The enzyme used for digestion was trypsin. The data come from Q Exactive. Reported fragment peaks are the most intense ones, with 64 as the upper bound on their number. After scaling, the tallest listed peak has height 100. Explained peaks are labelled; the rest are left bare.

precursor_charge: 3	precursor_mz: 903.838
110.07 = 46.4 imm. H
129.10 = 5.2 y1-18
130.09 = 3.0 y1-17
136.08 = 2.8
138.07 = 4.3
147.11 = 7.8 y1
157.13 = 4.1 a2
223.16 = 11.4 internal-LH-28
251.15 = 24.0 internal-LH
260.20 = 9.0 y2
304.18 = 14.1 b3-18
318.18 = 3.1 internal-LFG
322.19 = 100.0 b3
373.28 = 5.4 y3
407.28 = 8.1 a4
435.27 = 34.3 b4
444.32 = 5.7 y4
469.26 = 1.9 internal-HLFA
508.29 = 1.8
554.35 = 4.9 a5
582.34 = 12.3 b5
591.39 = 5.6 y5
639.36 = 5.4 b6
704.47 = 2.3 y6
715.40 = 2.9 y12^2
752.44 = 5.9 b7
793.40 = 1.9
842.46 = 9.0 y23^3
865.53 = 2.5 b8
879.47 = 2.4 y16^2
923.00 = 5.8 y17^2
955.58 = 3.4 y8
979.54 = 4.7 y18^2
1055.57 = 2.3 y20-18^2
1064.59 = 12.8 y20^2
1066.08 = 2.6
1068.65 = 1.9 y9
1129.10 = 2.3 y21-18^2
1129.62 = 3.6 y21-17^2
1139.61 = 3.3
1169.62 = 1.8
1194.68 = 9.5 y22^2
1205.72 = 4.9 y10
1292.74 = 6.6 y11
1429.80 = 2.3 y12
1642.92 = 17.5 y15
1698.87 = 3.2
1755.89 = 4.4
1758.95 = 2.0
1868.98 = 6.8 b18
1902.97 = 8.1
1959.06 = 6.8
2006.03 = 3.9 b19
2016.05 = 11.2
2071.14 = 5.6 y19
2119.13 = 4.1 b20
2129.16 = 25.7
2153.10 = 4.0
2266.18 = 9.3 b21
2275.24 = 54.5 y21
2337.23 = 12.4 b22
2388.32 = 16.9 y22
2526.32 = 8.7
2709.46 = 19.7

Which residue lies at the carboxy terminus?
Lysine, K.

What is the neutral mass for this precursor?
2708.492 Da, where the mass equals 3 times (m/z − 1.00728).

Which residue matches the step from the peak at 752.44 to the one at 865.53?
A difference of 113.09 is observed; it matches leucine or isoleucine (L/I), residue mass 113.08.

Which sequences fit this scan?
ALHLFGLLSDGGVHSHINHLFALLK (confident)